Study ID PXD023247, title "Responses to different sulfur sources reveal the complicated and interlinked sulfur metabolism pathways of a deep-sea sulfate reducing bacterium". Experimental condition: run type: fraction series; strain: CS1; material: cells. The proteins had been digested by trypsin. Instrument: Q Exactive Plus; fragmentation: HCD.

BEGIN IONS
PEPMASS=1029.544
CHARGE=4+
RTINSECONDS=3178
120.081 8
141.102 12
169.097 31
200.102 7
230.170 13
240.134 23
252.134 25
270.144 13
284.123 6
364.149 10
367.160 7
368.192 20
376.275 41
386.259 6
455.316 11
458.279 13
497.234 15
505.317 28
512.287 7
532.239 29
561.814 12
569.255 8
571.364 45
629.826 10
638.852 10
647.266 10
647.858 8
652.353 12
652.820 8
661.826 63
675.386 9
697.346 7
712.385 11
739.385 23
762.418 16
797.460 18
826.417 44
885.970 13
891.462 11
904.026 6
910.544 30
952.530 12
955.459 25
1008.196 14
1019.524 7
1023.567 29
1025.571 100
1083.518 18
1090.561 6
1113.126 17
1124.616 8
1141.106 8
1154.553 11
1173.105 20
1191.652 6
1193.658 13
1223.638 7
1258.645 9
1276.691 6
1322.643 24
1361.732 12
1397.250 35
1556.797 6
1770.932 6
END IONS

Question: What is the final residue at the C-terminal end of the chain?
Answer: The residue is lysine (K).

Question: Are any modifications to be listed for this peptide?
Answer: Yes - a TMT 6/10/11-plex tag on the N-terminus, a TMT 6/10/11-plex tag on K16, oxidation on M30 and a TMT 6/10/11-plex tag on K32.

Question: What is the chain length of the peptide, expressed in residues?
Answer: 32 residues long.

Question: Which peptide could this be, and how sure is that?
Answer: (tmt)-VELPEIDPATFDLTPK(tmt)PAAEEAPAAQESSM(ox)EK(tmt)
Estimated probability: 99%

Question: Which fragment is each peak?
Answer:
120.081	imm F
141.102	PA-CO internal
169.097	PA internal
200.102	AQ internal
230.170	whole tag
240.134	PAA internal
252.134	PAT-H2O internal
270.144	PAT internal
284.123	DPA internal
364.149	TFD internal
368.192	PAAQ internal
376.275	y_1
455.316	PK(tmt) internal
458.279	b_2
497.234	PAAQE internal
505.317	y_2
532.239	PATFD internal
569.255	PAAEEA internal
571.364	b_3
629.826	y_10-CH4SO^2+
652.353	y_3
652.820	y_10-H2O^2+
661.826	y_10^2+
675.386	y_4-CH4SO
697.346	y_11^2+
739.385	y_4
762.418	y_5-CH4SO
797.460	b_5
826.417	y_5
891.462	y_6-CH4SO
910.544	b_6
955.459	y_6
1019.524	y_7-CH4SO
1025.571	b_7
1083.518	y_7
1090.561	y_8-CH4SO
1113.126	b_16^2+
1141.106	y_18-CH4SO^2+
1154.553	y_8
1173.105	y_18^2+
1193.658	b_9
1223.638	y_19^2+
1258.645	y_10-CH4SO
1276.691	b_10-H2O
1322.643	y_10
1361.732	b_21^2+
1397.250	b_22^2+
1556.797	b_12
1770.932	b_14